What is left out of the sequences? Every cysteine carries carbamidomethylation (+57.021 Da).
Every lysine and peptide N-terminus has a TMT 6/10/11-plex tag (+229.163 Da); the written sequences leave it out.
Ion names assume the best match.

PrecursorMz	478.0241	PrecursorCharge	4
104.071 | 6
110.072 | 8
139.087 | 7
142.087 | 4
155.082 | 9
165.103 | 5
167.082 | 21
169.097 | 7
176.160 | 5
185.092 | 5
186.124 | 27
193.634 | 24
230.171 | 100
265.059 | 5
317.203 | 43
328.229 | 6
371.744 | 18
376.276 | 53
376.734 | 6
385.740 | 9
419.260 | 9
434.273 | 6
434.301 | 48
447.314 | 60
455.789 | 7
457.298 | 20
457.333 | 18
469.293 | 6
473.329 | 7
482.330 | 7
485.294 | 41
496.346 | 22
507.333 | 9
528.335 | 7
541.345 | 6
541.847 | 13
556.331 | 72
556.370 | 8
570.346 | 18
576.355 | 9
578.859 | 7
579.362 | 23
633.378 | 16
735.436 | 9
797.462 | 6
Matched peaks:
376.276,y1 +K
447.314,y2 +A
576.355,y3 +E
633.378,y4 +G
317.203,b1 +S
485.294,b3 +PA
556.331,b4 +A
578.859,y7-H3PO4++
541.345,b7-H3PO4++
457.298,a3
528.335,a4
230.171,tag ion
Candidate: SPAAVKS[Phospho]PGEAK
Est. probability: 0.99
Other candidates: none
Molecular formula: C73[13C]12H145N17[15N]3O26P; Precursor error: -0.9 ppm; Backbone bonds with an ion: 7 of 11; Source protein: Neurofilament heavy polypeptide (Nefh, P19246); Protein's organism: Mus musculus; Measured neutral mass: 1908.067 Da; Order not shown by the fragments: P2-A3, V5-P8

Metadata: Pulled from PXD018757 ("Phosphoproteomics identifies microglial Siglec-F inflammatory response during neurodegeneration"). The origin of the sample is Mus musculus. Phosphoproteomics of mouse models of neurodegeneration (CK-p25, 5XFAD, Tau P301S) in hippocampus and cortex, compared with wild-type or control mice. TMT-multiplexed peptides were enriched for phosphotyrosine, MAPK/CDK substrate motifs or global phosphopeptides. Recorded for this sample: method: TMT labelled, phosphopeptide enrichment, LC-MS/MS. The proteins had been digested by trypsin. Fragmented using HCD.